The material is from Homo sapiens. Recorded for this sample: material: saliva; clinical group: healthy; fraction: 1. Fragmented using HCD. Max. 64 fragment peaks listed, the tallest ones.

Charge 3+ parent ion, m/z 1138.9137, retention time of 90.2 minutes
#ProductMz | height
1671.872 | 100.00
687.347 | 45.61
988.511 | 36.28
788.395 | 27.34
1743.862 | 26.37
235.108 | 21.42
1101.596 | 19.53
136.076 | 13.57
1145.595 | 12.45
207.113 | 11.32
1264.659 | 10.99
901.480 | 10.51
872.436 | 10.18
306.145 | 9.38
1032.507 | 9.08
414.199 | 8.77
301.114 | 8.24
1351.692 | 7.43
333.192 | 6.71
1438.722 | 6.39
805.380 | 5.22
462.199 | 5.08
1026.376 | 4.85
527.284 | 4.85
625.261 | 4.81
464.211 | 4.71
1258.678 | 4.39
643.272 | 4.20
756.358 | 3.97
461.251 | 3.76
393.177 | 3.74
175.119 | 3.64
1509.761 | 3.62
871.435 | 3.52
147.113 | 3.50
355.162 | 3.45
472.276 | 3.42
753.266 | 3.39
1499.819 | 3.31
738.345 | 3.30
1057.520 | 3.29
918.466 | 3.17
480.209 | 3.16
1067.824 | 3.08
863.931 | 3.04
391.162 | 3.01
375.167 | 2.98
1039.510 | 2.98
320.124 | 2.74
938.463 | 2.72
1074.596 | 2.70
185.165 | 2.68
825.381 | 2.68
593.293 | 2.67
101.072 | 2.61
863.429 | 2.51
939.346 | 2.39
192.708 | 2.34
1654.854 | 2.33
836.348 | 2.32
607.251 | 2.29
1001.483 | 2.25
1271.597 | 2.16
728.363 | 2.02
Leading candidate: KAGVETTTPSKQSNNKYAASSYLSLTPEQWK
Est. probability: 0.90
Modifications: none
Mass error: +2.6 ppm
Share of listed intensity explained: 72%
Backbone bonds with an ion: 13 of 30
Stretches of unproven order: K1-K16, Y17-A18, P27-E28
Assignments: y1 147.113, y2 333.192, y3 461.251, y5 687.347, y6 788.395, y7 901.480, y8 988.511, y9 1101.596, y10 1264.659, y11 1351.692, y12 1438.722, y13 1509.761, y15 1743.862, y15(2+) 872.436, b16 1671.872, y15-18(2+) 863.429, b16-17 1654.854, internal YA-28 207.113, internal YA 235.108, internal YAA 306.145, internal PEQ 355.162, internal YAAS 393.177, Q immonium 101.072, Y immonium 136.076, y15-18(2+)+i 863.931